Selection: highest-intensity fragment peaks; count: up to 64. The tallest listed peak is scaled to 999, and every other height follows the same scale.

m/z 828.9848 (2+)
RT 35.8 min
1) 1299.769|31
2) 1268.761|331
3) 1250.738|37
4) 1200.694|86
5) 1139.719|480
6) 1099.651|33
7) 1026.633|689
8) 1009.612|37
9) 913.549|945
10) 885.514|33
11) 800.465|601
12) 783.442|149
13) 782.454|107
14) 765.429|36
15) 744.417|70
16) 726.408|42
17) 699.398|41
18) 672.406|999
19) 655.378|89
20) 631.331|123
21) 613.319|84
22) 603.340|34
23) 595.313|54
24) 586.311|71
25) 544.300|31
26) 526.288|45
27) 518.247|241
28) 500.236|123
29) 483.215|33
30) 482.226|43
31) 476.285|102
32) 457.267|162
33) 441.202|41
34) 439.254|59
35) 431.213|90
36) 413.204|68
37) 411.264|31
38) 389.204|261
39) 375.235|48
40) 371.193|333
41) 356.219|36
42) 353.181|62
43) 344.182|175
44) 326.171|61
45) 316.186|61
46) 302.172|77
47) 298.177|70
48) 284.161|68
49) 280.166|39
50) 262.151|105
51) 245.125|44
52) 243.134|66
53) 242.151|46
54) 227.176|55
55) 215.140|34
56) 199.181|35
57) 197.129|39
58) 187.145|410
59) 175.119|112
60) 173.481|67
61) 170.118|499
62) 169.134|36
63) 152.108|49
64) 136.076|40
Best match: SSK(+86.04)ELLLQPVTISR (prob. 90%)
Elemental formula: C73H129N19O24
Calculated mass: 1655.9458 Da
Mass error: +5.6 ppm
Matched intensity: 86%
Backbone bonds with an ion: 10 of 13
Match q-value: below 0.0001
Source protein: Actin-related protein 2/3 complex subunit 4 (Arpc4, P59999)
Location: 42-55
Interpreted peaks:
672.406	y6
913.549	y8
1026.633	y9
800.465	y7
1139.719	y10
187.145	int(TI-CO)
371.193	b3-H2O
1268.761	y11
389.204	b3
518.247	b4
344.182	int(K(+86.04)E)
457.267	int(K(+86.04)EL)
783.442	y7-NH3
631.331	b5
500.236	b4-H2O
175.119	y1
782.454	y7-H2O
262.151	y2
476.285	y4
431.213	int(SK(+86.04)E)
655.378	y6-NH3
613.319	b5-H2O
302.172	int(SK(+86.04))
298.177	int(PVT)
744.417	b6
284.161	int(SK(+86.04)-H2O)
413.204	int(SK(+86.04)E-H2O)
243.134	int(EL)
316.186	int(K(+86.04)E-CO)
326.171	int(K(+86.04)E-H2O)
439.254	int(K(+86.04)EL-H2O)
227.176	int(LL)
375.235	y3
242.151	int(LQ)
245.125	y2-NH3
726.408	b6-H2O
197.129	int(PV)
280.166	int(PVT-H2O)
1009.612	y9-NH3
356.219	int(ELL)
169.134	int(PV-CO)
199.181	int(LL-CO)
215.140	int(TI)
603.340	a5
411.264	int(PVTI)
544.300	int(SK(+86.04)EL)

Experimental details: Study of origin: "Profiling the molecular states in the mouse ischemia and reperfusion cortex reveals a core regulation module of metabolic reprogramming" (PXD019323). The sample originates from Mus musculus. Peptides were generated by digestion with trypsin. Fragmentation was carried out by HCD, with Q Exactive Plus as the instrument.